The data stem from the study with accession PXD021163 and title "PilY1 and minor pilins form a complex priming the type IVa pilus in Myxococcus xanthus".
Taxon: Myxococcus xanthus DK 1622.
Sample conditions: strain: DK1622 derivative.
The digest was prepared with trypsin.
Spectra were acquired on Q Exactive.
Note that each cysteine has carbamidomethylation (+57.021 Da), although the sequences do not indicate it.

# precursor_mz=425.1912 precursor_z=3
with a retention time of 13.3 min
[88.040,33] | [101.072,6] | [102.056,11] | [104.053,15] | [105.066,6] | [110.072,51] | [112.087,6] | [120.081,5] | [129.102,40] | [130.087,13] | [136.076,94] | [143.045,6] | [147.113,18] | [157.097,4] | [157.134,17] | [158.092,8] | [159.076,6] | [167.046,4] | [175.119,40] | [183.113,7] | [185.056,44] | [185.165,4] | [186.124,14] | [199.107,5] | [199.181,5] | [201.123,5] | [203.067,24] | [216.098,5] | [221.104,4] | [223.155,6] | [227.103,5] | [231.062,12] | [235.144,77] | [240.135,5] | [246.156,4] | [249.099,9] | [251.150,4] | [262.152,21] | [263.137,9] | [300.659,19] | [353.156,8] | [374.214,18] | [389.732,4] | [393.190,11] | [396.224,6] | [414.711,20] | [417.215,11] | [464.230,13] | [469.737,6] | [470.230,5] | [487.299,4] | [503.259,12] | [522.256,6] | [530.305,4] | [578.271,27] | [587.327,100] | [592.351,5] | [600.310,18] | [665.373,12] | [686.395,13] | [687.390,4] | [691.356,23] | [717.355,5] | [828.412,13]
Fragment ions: {"a1": 88.040, "immonium Q": 101.072, "immonium M": 104.053, "immonium H": 110.072, "immonium R-NH3": 112.087, "y1-NH3": 158.092, "y1": 175.119, "a2": 203.067, "b2": 231.062, "y2": 262.152, "internal-SQH": 353.156, "y3": 393.190, "y7^2": 414.711, "y4": 464.230, "y8-H2O^2": 469.737, "y8-NH3^2": 470.230, "y9^2": 522.256, "y5": 578.271, "y6": 691.356, "y7": 828.412}
Best match: DDSQHINAMSR (99%)
Modifications: none; Monoisotopic mass: 1272.5517 Da; Error: +0.1 ppm; Cleavages seen: 8 of 10; Protein match: Kynurenine 3-monooxygenase (kmo, Q1DDU6); Protein's organism: Myxococcus xanthus; Observed mass: 1272.552 Da
Probably co-isolated: YVGGVQAR/2 at m/z 425.23, with y2 246.156, b2 263.137, y3 374.214, y5 530.305, y6 587.327, y7 686.395